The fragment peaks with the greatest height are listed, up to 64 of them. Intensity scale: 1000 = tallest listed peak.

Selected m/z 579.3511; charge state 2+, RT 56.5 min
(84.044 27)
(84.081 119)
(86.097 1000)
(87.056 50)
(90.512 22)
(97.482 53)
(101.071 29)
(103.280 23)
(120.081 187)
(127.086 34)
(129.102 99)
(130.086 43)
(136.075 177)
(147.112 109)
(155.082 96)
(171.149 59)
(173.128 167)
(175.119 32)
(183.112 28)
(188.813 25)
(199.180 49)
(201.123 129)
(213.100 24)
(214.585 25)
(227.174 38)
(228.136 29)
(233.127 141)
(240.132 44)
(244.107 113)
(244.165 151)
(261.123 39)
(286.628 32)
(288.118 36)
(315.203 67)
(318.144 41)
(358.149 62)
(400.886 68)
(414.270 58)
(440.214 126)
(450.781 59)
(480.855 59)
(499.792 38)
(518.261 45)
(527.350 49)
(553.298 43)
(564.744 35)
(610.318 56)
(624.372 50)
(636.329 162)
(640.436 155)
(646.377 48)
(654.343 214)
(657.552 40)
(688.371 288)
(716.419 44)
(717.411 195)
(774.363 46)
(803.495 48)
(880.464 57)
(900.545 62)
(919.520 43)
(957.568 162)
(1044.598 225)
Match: ISGPYLIVAPK [secure]
Cleavages seen: 10 of 10
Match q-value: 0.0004
From protein: Uncharacterized protein (GSPATT00006060001, A0C090)
Protein positions: 180-190
Organism: Paramecium tetraurelia
Order taken from the database: none
Fragment annotation:
(84.044 27) <n/a>
(84.081 119) <imm. K-NH3>
(86.097 1000) <imm. L/I>
(87.056 50) <n/a>
(90.512 22) <n/a>
(97.482 53) <n/a>
(101.071 29) <n/a>
(103.280 23) <n/a>
(120.081 187) <n/a>
(127.086 34) <internal-GP-CO>
(129.102 99) <y1-H2O>
(130.086 43) <y1-NH3>
(136.075 177) <imm. Y>
(147.112 109) <y1>
(155.082 96) <internal-GP>
(171.149 59) <n/a>
(173.128 167) <a2>
(175.119 32) <n/a>
(183.112 28) <b2-H2O>
(188.813 25) <n/a>
(199.180 49) <internal-LI-CO>
(201.123 129) <b2>
(213.100 24) <n/a>
(214.585 25) <n/a>
(227.174 38) <internal-LI>
(228.136 29) <n/a>
(233.127 141) <internal-PY-CO>
(240.132 44) <b3-H2O>
(244.107 113) <n/a>
(244.165 151) <y2>
(261.123 39) <internal-PY>
(286.628 32) <n/a>
(288.118 36) <n/a>
(315.203 67) <y3>
(318.144 41) <internal-GPY>
(358.149 62) <n/a>
(400.886 68) <n/a>
(414.270 58) <y4>
(440.214 126) <n/a>
(450.781 59) <y8^2>
(480.855 59) <n/a>
(499.792 38) <n/a>
(518.261 45) <b5>
(527.350 49) <y5>
(553.298 43) <n/a>
(564.744 35) <n/a>
(610.318 56) <n/a>
(624.372 50) <n/a>
(636.329 162) <n/a>
(640.436 155) <y6>
(646.377 48) <n/a>
(654.343 214) <n/a>
(657.552 40) <n/a>
(688.371 288) <n/a>
(716.419 44) <n/a>
(717.411 195) <n/a>
(774.363 46) <n/a>
(803.495 48) <y7>
(880.464 57) <n/a>
(900.545 62) <y8>
(919.520 43) <n/a>
(957.568 162) <y9>
(1044.598 225) <y10>

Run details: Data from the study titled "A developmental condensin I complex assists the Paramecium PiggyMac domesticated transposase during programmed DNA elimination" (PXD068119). Taxon: Paramecium tetraurelia. The peptides come from proteins digested with trypsin. Acquisition was done on timsTOF Pro 2.